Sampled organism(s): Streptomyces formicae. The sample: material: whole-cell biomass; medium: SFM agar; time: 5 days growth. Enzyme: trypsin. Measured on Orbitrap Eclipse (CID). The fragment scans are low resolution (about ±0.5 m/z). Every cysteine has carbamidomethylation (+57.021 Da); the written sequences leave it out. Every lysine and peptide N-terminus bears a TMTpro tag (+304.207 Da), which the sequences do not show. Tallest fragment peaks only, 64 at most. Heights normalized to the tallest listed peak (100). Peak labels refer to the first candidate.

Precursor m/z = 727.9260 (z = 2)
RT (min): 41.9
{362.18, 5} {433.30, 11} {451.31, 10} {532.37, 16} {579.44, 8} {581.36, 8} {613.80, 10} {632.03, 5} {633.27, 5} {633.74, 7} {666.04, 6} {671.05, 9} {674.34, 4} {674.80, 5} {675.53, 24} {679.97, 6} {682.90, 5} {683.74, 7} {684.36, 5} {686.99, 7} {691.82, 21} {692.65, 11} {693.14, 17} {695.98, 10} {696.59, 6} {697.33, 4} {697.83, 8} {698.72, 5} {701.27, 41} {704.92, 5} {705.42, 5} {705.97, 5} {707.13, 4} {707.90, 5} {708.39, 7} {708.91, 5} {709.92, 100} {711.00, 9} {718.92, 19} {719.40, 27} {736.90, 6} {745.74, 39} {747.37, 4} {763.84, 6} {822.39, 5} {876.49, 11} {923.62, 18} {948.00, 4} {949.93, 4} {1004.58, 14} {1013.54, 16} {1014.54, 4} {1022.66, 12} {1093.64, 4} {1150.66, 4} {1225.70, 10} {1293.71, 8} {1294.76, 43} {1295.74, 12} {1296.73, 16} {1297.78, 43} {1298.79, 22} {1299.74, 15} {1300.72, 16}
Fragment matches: 718.92 = precursor-H2O 2+ | 923.62 = y5 | 532.37 = b3 | 1004.58 = b7 | 1022.66 = y6 | 433.30 = b2 | 876.49 = b6 | 451.31 = y1 | 579.44 = y2 | 708.39 = y3 | 362.18 = b1 | 633.27 = b4 | 1093.64 = y7 | 747.37 = b5
Best hit: GAVTNEQK
Probability: 99%
Competing matches: n/a
PTMs: only the fixed ones
Elemental formula: C50[13C]14H109N13[15N]4O20
Explained intensity: 18%
Source protein: Cell division protein FtsX (KY5_3128c, A0A291Q9F0)
Protein's organism: Streptomyces formicae
Residues the ladder does not order: none